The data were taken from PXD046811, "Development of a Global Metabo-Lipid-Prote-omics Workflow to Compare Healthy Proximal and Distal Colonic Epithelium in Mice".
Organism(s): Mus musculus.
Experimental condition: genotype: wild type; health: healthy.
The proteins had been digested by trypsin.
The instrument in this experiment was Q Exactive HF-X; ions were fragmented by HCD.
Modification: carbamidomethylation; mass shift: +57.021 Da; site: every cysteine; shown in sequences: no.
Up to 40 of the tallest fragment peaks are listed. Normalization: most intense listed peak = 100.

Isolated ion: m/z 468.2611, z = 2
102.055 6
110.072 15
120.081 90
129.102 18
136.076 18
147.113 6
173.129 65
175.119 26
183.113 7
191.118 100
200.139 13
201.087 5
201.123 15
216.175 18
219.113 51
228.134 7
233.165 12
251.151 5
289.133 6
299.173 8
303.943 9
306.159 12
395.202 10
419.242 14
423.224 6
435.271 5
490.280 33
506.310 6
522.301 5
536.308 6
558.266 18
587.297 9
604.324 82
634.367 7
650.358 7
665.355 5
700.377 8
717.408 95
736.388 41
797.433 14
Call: AFLNAIMR
Reliability: 0.99
Modifications: none | Chemical formula: C42H70N12O10S | Monoisotopic mass: 934.5059 Da | Precursor mass error: +1.9 ppm | Backbone bonds with an ion: 6 of 7
Annotation: 120.08 imm. F, 175.12 y1, 191.12 a2, 219.11 b2, 289.13 y2-NH3, 299.17 internal-LNA, 306.16 y2, 419.24 y3, 490.28 y4, 587.30 y5-NH3, 604.32 y5, 700.38 y6-NH3, 717.41 y6
Likely co-fragmented peptide: NLELHYQAFLR, 3+, precursor 468.59. Ions: 228.13 b2, 435.27 y3, 506.31 y4, 634.37 y5, 797.43 y6